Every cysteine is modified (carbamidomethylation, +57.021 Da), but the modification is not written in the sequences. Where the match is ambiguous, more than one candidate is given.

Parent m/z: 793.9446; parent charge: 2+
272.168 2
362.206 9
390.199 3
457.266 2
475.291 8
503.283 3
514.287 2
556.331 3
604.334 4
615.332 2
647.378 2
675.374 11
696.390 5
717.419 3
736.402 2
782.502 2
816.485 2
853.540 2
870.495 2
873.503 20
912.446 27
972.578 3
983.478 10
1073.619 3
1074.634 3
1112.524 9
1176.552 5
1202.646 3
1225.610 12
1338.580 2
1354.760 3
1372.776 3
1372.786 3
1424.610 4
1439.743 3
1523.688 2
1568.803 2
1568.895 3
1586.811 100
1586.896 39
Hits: {"TIGLETVGVK(hib)INEK": "90%"}
Modified residues: hydroxyisobutyrylation on K10 | Calculated monoisotopic mass: 1585.8927 Da | Explained intensity: 29% | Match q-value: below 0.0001 | Source protein: Thioredoxin reductase 1, cytoplasmic (Txnrd1, Q9JMH6) | Organism: Mus musculus | Precursor neutral mass: 1585.875 Da
Explained peaks: 390.20 [y3], 503.28 [y4], 717.42 [y5], 816.49 [y6], 873.50 [y7], 972.58 [y8], 1073.62 [y9], 1372.78 [y12], 514.29 [b5], 615.33 [b6], 870.50 [b9], 1354.76 [y12-H2O], 696.39 [b7-H2O], 647.38 [b12-H2O++], 1586.90 [prec]

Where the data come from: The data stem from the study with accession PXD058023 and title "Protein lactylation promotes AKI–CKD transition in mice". The sample material stems from Mus musculus. Sample details: material: kidney. Proteolysis was carried out with trypsin. Instrument used: timsTOF Pro. Fragment m/z values are singly charged equivalents where a charge could be assigned, and as recorded otherwise.